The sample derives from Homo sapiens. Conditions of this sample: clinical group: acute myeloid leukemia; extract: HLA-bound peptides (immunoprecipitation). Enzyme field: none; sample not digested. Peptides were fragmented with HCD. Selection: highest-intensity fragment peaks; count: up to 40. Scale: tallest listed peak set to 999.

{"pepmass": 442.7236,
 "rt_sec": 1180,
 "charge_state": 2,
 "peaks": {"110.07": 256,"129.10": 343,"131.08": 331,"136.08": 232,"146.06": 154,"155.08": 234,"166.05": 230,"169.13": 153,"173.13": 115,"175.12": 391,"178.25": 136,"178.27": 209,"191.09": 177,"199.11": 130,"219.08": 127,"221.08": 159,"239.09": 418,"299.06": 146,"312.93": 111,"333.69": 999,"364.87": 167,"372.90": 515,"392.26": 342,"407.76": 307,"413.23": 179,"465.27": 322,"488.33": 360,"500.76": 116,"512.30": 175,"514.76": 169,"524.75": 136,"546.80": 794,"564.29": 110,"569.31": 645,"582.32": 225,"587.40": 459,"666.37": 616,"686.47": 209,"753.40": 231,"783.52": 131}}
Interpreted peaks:
175.12: y1 +R
413.23: y3 +TH
512.30: y4 +V
569.31: y5 +G
666.37: y6 +P
333.69: y6++
753.40: y7 +S
219.08: b2 +MS
191.09: a2
110.07: imm. H
Candidate: MSPGVTHR
Reliability: very high
PTMs: none
Elemental formula: C36H61N13O11S
Calculated mass: 883.4334 Da
Precursor error: -0.9 ppm
Explained intensity: 34%
Bonds covered: 6 of 7
From protein: Myocyte-specific enhancer factor 2C (MEF2C, Q06413)
Protein's organism: Homo sapiens
Order not shown by the fragments: T6-H7